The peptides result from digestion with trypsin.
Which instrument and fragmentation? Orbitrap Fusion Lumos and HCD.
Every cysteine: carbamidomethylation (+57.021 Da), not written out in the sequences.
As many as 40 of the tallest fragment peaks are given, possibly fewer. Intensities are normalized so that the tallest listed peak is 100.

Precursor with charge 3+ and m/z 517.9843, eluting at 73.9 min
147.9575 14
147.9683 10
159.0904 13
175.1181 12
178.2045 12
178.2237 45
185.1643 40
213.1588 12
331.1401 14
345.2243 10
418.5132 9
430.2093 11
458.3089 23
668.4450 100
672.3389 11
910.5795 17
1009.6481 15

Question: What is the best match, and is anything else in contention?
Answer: LVSGWVK[GG]PIIIGR
Assignment confidence: very strong, 99%
Also possible: none

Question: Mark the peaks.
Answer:
y1: 175.1181
y3: 345.2243
y4: 458.3089
y6: 668.4450
y7: 910.5795
y8: 1009.6481
b2: 213.1588
a2: 185.1643
internal-SGW: 331.1401
internal-VSGW: 430.2093
immonium W: 159.0904

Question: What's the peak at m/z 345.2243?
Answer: The ion y3 accounts for m/z 345.2243: the last 3 residues (IGR), charge 1+.

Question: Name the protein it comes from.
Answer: Isocitrate dehydrogenase [NADP] cytoplasmic (IDH1, O75874), residues 120 to 132.

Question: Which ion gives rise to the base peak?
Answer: The m/z 668.4450 peak is y6, meaning the last 6 residues (PIIIGR), charge 1+.